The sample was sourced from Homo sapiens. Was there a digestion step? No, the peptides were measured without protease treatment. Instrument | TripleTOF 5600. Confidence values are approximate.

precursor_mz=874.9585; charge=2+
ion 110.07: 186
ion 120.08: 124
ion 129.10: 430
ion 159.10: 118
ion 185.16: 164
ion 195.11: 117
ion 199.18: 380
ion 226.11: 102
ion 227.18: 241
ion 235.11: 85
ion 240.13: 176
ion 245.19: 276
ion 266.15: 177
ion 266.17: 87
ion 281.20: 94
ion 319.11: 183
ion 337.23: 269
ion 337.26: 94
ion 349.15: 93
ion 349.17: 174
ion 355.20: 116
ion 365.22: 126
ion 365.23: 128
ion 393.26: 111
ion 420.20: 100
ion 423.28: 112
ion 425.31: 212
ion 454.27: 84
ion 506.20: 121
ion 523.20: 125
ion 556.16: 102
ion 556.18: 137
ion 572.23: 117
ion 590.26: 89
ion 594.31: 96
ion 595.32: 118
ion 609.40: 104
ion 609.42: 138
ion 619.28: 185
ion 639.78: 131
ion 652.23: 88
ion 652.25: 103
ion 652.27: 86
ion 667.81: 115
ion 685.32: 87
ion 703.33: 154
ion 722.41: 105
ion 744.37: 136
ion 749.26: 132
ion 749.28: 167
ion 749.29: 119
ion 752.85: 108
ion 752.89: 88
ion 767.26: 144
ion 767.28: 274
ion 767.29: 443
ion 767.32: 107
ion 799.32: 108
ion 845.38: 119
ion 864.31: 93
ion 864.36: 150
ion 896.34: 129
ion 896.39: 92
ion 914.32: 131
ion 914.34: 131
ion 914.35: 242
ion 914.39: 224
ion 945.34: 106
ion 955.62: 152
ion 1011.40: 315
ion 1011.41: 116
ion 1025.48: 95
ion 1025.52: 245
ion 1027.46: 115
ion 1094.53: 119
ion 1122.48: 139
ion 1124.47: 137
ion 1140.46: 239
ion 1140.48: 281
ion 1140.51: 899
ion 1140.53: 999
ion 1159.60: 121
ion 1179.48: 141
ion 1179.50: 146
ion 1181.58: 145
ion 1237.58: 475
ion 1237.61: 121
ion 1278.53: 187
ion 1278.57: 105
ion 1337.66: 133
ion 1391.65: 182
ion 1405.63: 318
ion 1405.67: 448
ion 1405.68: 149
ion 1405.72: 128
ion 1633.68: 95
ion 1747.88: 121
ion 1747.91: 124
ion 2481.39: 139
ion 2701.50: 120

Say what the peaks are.
245.19 is y2 +LL, 609.40 is y6, 1278.57 is y12, 227.18 is b2 +II, 722.41 is b6, 1025.48 is b9 +ACE, 1140.51 is b10 +D, 1237.58 is b11 +P, 619.28 is b11 2+, 667.81 is b12 2+ +P, 1405.67 is b13 +A, 703.33 is b13 2+, 752.85 is b14 2+ +V, 1122.48 is b10-H2O, 744.37 is b14-NH3 2+, 199.18 is a2, 266.15 is int PPA, 349.17 is int PNH, 365.22 is int PPAV, 420.20 is int PNHA, 523.20 is int PNHAC, 652.25 is int PNHACE, 110.07 is imm. H, 120.08 is imm. F

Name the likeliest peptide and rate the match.
IIFPNHACEDPPAVLL (99%)

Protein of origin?
Low-density lipoprotein receptor-related protein 10 (LRP10, Q7Z4F1), residues 21 to 36.

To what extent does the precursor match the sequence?
Expected m/z 874.9556; deviation +3.3 ppm.

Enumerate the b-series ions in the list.
b2, b6, b9, b10, b11, b12, b13 and b14.

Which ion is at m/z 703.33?
mz=703.33; ion=b13 2+; description=the first 13 residues (IIFPNHACEDPPA), charge 2+